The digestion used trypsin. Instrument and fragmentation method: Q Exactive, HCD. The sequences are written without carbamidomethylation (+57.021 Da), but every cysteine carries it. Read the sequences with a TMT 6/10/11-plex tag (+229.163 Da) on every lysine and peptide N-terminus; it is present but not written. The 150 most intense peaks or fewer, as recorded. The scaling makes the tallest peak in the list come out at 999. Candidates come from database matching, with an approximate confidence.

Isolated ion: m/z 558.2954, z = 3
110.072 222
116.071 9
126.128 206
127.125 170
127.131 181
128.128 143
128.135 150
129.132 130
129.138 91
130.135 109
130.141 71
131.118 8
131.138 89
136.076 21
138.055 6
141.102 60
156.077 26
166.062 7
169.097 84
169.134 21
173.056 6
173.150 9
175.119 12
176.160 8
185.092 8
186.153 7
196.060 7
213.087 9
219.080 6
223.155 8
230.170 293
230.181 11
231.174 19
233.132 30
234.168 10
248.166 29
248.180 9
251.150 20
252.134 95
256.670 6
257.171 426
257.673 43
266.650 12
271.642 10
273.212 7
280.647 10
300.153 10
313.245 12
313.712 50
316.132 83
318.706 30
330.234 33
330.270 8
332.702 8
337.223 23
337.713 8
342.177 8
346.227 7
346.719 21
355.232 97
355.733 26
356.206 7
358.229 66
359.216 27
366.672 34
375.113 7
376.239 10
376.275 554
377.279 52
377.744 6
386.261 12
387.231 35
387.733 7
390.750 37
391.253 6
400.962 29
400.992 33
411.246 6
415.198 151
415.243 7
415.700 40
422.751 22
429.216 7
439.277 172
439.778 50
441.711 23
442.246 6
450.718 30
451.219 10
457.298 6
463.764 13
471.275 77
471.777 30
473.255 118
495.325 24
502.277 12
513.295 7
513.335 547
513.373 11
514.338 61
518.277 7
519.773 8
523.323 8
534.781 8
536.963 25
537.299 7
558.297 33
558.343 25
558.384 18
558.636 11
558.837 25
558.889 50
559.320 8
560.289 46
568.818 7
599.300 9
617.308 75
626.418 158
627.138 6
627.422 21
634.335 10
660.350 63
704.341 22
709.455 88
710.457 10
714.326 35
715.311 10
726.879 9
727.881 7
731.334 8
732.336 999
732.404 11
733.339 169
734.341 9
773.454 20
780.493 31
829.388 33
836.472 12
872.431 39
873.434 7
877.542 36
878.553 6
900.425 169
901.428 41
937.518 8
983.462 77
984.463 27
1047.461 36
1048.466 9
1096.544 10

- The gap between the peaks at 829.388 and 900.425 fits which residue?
  The separation is 71.037, consistent with alanine (A) at residue mass 71.037.

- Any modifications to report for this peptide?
  Yes, the peptide bears oxidation on M8.

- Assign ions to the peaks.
  376.275 (y1+), 513.335 (y2+), 257.171 (y2++), 626.418 (y3+), 313.712 (y3++), 773.454 (y4+), 387.231 (y4++), 422.751 (y5++), 471.275 (y6++), 358.229 (b1+), 473.255 (b2+), 560.289 (b3+), 617.308 (b4+), 732.336 (b5+), 829.388 (b6+), 900.425 (b7+), 1047.461 (b8+), 495.325 (y2-H2O+), 709.455 (y4-CH4SO+), 355.232 (y4-CH4SO++), 780.493 (y5-CH4SO+), 390.750 (y5-CH4SO++), 877.542 (y6-CH4SO+), 439.277 (y6-CH4SO++), 599.300 (b4-H2O+), 714.326 (b5-H2O+), 715.311 (b5-NH3+), 983.462 (b8-CH4SO+), 1096.544 (b9-CH4SO+), 330.234 (a1+), 704.341 (a5+), 872.431 (a7+), 536.963 (p-CH4SO+++), 558.297 (p+++), 141.102 (int PA-CO), 169.097 (int PA), 173.056 (int GD), 185.092 (int DP-CO), 213.087 (int DP), 219.080 (int AM[+15.9949]), 223.155 (int IH-CO), 251.150 (int IH), 316.132 (int PAM[+15.9949]), 375.113 (int DSGD), 429.216 (int PAM[+15.9949]I), 110.072 (imm. H), 230.170 (whole tag), 126.128 (tag reporter), 127.125 (tag reporter), 127.131 (tag reporter), 128.128 (tag reporter), 128.135 (tag reporter), 129.132 (tag reporter), 129.138 (tag reporter), 130.135 (tag reporter), 130.141 (tag reporter), 131.138 (tag reporter), 231.174 (whole tag isotope), 257.673 (y2++ isotope), 355.733 (y4-CH4SO++ isotope), 377.279 (y1+ isotope), 387.733 (y4++ isotope), 391.253 (y5-CH4SO++ isotope), 439.778 (y6-CH4SO++ isotope), 471.777 (y6++ isotope), 514.338 (y2+ isotope), 537.299 (p-CH4SO+++ isotope), 558.636 (p+++ isotope), 627.422 (y3+ isotope), 710.457 (y4-CH4SO+ isotope), 733.339 (b5+ isotope), 734.341 (b5+ 2nd isotope), 873.434 (a7+ isotope), 878.553 (y6-CH4SO+ isotope), 901.428 (b7+ isotope), 984.463 (b8-CH4SO+ isotope), 1048.466 (b8+ isotope)

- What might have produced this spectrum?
  QDSGDPAM[+15.9949]IHK
Confidence: near certain

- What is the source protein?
  Multimerin-1 (Mmrn1, D4A3E0), residues 298 to 308.

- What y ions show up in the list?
  y1, y2, y3, y4, y5 and y6.

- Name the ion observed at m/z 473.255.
  m/z 473.255: b2+, the first 2 residues (QD), charge 1+.

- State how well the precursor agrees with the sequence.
  The mass error is -0.7 ppm, as the calculated m/z is 558.2958.